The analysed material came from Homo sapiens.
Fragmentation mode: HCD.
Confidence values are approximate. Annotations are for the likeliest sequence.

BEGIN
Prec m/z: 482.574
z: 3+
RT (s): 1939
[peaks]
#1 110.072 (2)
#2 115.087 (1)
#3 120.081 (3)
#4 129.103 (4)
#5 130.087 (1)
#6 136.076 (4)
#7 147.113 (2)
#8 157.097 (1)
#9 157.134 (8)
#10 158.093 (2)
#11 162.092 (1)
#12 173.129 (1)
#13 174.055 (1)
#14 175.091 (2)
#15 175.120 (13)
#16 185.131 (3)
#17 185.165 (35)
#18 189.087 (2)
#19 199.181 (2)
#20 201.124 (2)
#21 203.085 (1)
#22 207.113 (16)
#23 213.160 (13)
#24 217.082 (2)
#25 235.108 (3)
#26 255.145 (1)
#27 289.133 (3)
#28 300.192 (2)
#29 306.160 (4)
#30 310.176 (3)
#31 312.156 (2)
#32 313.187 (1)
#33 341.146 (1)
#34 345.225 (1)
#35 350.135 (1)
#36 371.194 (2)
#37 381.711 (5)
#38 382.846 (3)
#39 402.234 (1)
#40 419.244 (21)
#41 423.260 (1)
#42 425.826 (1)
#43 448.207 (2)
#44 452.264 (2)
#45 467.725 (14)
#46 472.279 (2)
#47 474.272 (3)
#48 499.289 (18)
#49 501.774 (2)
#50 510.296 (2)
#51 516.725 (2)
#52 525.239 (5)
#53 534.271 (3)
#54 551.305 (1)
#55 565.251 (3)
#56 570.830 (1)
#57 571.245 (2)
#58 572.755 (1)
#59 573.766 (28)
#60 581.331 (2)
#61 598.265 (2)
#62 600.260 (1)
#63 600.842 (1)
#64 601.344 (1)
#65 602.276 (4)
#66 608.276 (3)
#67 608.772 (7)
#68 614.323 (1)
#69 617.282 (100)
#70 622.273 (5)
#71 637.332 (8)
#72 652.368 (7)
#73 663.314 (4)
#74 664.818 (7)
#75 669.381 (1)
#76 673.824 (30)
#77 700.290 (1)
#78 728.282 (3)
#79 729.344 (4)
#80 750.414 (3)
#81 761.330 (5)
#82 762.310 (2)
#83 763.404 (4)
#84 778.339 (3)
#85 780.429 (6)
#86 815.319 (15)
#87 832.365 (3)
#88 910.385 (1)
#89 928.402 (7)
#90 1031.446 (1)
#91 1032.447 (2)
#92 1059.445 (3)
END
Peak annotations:
mz,ion
158.093,y1-NH3
173.129,int. LS-CO
175.120,y1
185.165,a2
201.124,int. LS
213.160,b2
289.133,y2-NH3
300.192,b3
306.160,y2
382.846,y9 3+
419.244,y3
448.207,b8-NH3 2+
467.725,y7 2+
516.725,y8-NH3 2+
525.239,y8 2+
534.271,y4
565.251,y9-NH3 2+
573.766,y9 2+
608.276,y10-H2O 2+
608.772,y10-NH3 2+
617.282,y10 2+
663.314,y5
664.818,y11-H2O 2+
673.824,y11 2+
728.282,int. PDRDED
778.339,y6
1032.447,y8-NH3
First choice: VLSPDRDEDLMR - 99%
Elemental formula: C59H100N18O22S | Explained intensity: 61% | Protein: Mediator of RNA polymerase II transcription subunit 8 (MED8, Q96G25) | Species: Homo sapiens | Stretches of unproven order: none